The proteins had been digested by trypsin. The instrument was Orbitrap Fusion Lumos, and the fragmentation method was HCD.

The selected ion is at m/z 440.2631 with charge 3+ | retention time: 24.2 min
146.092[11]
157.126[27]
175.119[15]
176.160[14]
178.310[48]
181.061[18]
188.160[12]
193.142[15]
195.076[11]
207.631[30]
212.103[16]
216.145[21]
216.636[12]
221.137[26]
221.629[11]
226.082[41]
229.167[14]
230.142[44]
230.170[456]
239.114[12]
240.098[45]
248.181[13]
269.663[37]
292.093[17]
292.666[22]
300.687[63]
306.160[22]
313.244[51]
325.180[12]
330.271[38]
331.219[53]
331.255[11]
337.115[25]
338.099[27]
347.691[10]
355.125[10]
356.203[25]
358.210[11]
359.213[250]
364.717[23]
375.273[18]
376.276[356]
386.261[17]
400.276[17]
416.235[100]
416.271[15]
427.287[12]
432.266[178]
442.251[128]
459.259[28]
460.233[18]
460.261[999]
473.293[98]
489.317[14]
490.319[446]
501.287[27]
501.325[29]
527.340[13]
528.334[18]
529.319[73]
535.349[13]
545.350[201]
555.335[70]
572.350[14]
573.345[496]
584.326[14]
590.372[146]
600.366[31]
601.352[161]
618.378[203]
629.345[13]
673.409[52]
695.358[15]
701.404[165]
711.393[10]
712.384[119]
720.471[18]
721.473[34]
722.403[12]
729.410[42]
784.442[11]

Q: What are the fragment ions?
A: 376.276 is y1, 490.319 is y2, 618.378 is y3, 359.213 is b1, 460.261 is b2, 573.345 is b3, 701.404 is b4, 473.293 is y2-NH3, 600.366 is y3-H2O, 601.352 is y3-NH3, 729.410 is y4-NH3, 442.251 is b2-H2O, 555.335 is b3-H2O, 331.219 is a1, 432.266 is a2, 545.350 is a3, 673.409 is a4, 230.170 is tag ion

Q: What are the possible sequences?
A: [TMT6plex]-ETLQQNK[TMT6plex] (99%)